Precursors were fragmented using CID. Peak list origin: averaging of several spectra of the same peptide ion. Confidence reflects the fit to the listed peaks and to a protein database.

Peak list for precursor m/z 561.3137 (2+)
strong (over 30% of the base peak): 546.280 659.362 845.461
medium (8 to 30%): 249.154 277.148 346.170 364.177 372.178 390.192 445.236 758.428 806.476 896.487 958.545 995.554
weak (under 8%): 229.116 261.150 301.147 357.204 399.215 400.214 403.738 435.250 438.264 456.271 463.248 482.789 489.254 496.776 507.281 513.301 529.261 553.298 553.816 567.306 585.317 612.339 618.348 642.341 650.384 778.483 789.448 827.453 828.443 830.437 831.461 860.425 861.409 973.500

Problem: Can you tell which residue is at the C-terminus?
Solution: K (lysine).

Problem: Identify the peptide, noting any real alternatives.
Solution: YLSVLGVENK
Estimated confidence: 99%

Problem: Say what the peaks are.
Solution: 229.12 (internal VE), 249.15 (a(2)), 261.15 (y(2)), 277.15 (b(2)), 346.17 (b(3)-H2O), 357.20 (internal SVLG), 364.18 (b(3)), 372.18 (y(3)-H2O), 390.19 (y(3)), 399.22 (internal LGVE), 435.25 (a(4)), 445.24 (b(4)-H2O), 463.25 (b(4)), 489.25 (y(4)), 529.26 (y(5)-NH3), 546.28 (y(5)), 642.34 (y(6)-NH3), 659.36 (y(6)), 758.43 (y(7)), 827.45 (y(8)-H2O), 828.44 (y(8)-NH3), 845.46 (y(8)), 958.55 (y(9))

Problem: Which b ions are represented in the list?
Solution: b2, b3 and b4.